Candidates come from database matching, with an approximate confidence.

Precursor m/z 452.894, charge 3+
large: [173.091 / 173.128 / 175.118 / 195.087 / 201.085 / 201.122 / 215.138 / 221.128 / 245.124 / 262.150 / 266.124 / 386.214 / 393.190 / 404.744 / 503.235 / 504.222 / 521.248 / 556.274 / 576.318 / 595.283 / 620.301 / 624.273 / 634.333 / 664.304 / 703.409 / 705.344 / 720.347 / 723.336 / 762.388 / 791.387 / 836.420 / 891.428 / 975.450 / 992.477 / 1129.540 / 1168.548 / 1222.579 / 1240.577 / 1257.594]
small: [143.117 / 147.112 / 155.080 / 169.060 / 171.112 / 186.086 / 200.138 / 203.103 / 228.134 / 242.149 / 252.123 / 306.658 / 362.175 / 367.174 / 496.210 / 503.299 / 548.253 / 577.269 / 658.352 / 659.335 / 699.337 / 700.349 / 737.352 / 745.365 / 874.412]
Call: VAGHTEQLQMSR (99%)
Modifications: none
Calculated monoisotopic mass: 1355.6616 Da
Intensity explained: 61%
Bonds covered: 11 of 11
Source protein: Keratin, type I cytoskeletal 19 (KRT19, P08727)
Location: 282-293
Measured neutral mass: 1355.660 Da
Matched peaks:
521.25: y4
393.19: y3
723.34: b7
1257.59: y11
992.48: y8
634.33: y5
1240.58: y11-17
504.22: y4-17
262.15: y2
1129.54: y9
175.12: y1
595.28: b6
266.12: int(AGH)
195.09: int(GH)
762.39: y6
620.30: y11-18^2
245.12: y2-17
891.43: y7
836.42: b8
556.27: y9-18^2
503.24: y4-18
975.45: y8-17
1168.55: y10-18
200.14: a3
745.37: y6-17
252.12: y4-18^2
874.41: y7-17
143.12: a2
362.18: b7^2
228.13: b3
242.15: int(QL)
577.27: b6-18
496.21: int(HTEQ)
171.11: b2

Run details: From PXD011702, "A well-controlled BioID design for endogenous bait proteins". The sample was sourced from Homo sapiens. Conditions of this sample: strain: HCT116; material: cells; treatment: doxorubicin and biotin; dose: doxorubicin 1 µM; biotin 50 µM; time: 24 h; medium: McCoy's 5A with dialyzed FBS; extract: streptavidin enrichment of biotinylated proteins. Peptides were produced with trypsin as the protease. Data were collected on Q Exactive. The peak lists were processed by MaxQuant, which moves fragments of known charge to their 1+ m/z.